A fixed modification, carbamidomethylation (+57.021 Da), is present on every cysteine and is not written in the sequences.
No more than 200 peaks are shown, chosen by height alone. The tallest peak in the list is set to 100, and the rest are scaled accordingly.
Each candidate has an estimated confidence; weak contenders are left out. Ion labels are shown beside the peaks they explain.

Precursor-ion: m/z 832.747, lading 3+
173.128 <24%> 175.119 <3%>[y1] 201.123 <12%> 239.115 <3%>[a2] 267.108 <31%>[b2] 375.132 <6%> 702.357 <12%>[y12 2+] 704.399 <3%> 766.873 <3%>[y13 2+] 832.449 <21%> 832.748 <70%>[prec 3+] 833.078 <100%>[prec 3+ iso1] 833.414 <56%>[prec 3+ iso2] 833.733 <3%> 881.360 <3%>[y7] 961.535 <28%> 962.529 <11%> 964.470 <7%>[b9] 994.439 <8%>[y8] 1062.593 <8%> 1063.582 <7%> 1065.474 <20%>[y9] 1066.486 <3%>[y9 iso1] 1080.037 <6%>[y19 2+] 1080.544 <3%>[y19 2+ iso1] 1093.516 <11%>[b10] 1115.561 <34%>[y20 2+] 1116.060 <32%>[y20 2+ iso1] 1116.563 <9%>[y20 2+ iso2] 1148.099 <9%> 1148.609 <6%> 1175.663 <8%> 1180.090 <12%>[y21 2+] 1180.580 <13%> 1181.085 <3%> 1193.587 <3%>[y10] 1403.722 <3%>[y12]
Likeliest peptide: HEAGEVLLDEPLKALEDEFGER
Conf.: probable, 90%
Modified residues: none | Share of listed intensity explained: 72% | Bond coverage: 10 of 21 | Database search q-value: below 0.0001 | From protein: Positive alginate biosynthesis regulatory protein (algR, Q88RE6) | Position in protein: 171-192 | Taxon: Pseudomonas putida

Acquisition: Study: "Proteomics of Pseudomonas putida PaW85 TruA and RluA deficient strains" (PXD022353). The sample material stems from Pseudomonas putida KT2440. The proteins had been digested by trypsin. The instrument was LTQ Orbitrap XL.